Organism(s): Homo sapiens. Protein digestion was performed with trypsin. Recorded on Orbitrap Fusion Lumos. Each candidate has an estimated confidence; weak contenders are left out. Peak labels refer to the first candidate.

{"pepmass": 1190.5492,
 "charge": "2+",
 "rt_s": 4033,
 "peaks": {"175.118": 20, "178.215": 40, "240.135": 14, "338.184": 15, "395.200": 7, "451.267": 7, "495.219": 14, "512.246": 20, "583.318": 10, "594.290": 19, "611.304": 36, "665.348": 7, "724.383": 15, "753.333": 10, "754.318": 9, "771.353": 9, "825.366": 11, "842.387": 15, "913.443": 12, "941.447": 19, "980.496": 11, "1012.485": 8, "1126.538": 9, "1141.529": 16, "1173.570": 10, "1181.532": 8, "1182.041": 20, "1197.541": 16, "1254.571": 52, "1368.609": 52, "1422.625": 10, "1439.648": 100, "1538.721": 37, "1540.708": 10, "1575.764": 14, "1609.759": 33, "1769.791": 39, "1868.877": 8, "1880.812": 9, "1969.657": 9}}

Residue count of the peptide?
The peptide has 21 residues.

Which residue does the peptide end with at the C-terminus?
Arginine, symbol R.

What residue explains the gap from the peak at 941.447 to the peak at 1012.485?
A difference of 71.038 is observed; it matches alanine (A), residue mass 71.037.

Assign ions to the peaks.
y1 = 175.118; y2 = 338.184; y3 = 451.267; y5 = 724.383; y7 = 980.496; y9 = 1197.541; y10 = 1254.571; y11 = 1368.609; y12 = 1439.648; y13 = 1538.721; y14 = 1609.759; y16 = 1868.877; b2 = 240.135; b5 = 512.246; b6 = 611.304; b7 = 771.353; b8 = 842.387; b9 = 941.447; b10 = 1012.485; b11 = 1126.538; b17 = 1769.791; y12-NH3 = 1422.625; b5-NH3 = 495.219; b6-NH3 = 594.290; b7-H2O = 753.333; b7-NH3 = 754.318; b8-NH3 = 825.366; a6 = 583.318; prec-H2O 2+ = 1181.532; prec-NH3 2+ = 1182.041

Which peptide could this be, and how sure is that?
[-17.0265]-QKGTNVC[+57.0215]AVANGGC[+57.0215]QQLC[+57.0215]LYR
Posterior probability: 99%
Other candidates: none close